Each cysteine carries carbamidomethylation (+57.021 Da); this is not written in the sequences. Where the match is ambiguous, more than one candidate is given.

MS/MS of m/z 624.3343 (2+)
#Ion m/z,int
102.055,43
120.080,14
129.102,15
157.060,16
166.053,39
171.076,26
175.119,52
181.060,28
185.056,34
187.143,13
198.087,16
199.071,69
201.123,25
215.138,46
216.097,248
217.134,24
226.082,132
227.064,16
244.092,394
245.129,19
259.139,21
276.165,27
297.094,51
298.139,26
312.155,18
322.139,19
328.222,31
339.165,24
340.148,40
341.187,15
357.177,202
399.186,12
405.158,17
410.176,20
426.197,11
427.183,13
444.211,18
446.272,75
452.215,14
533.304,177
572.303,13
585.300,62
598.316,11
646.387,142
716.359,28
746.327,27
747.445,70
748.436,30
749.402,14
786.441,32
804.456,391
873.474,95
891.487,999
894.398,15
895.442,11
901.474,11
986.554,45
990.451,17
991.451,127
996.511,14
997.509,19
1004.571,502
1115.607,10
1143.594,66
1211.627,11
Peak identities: 175.119 is y1 +R | 276.165 is y2 +T | 446.272 is y4 +GL | 533.304 is y5 +S | 646.387 is y6 +L | 804.456 is y8 +GT | 891.487 is y9 +S | 1004.571 is y10 +L | 244.092 is b2 +NE | 357.177 is b3 +L | 444.211 is b4 +S | 259.139 is y2-17 | 786.441 is y8-18 | 873.474 is y9-18 | 986.554 is y10-18 | 1115.607 is y11-18 | 226.082 is b2-18 | 227.064 is b2-17 | 339.165 is b3-18 | 340.148 is b3-17 | 426.197 is b4-18 | 427.183 is b4-17 | 216.097 is a2 | 187.143 is internal-TL-28 | 201.123 is internal-LS | 215.138 is internal-TL | 102.055 is Imm-E
Peptide: NELSGTLSGLTR (confidence 99%)
Modifications: none
Formula: C51H90N16O20
Order not fixed by the main ion series: N1-E2, G5-T6, G9-L10

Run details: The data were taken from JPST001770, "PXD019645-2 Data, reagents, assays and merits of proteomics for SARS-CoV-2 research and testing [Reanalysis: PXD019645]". Peptides were generated by digestion with trypsin. Data acquired on Orbitrap Fusion Lumos.